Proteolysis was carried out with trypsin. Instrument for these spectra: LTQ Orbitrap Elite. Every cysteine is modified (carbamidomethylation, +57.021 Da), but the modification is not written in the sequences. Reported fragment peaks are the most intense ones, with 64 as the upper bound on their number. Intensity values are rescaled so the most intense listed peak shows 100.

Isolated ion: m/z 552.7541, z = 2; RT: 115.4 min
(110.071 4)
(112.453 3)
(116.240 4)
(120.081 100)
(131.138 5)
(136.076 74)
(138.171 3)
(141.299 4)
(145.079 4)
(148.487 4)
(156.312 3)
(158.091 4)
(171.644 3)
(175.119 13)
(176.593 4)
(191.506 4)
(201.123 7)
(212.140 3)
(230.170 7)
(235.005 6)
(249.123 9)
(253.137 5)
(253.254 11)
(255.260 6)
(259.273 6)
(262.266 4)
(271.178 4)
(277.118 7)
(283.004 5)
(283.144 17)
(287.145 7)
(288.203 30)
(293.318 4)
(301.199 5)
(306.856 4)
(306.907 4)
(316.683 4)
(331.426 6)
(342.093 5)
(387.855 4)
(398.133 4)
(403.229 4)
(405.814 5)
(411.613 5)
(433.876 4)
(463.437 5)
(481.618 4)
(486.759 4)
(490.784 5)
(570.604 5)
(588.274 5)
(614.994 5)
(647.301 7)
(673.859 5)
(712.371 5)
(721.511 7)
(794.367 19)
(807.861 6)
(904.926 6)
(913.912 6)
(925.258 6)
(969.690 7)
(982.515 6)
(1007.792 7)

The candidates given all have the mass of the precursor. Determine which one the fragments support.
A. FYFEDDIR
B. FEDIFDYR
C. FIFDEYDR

A fits best.

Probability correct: 0.95
Annotation: immonium F = 120.081; immonium Y = 136.076; y1-NH3 = 158.091; y1 = 175.119; int. FE-CO = 249.123; y2-NH3 = 271.178; int. FE = 277.118; a2 = 283.144; y2 = 288.203; y3 = 403.229; y5 = 647.301; y6 = 794.367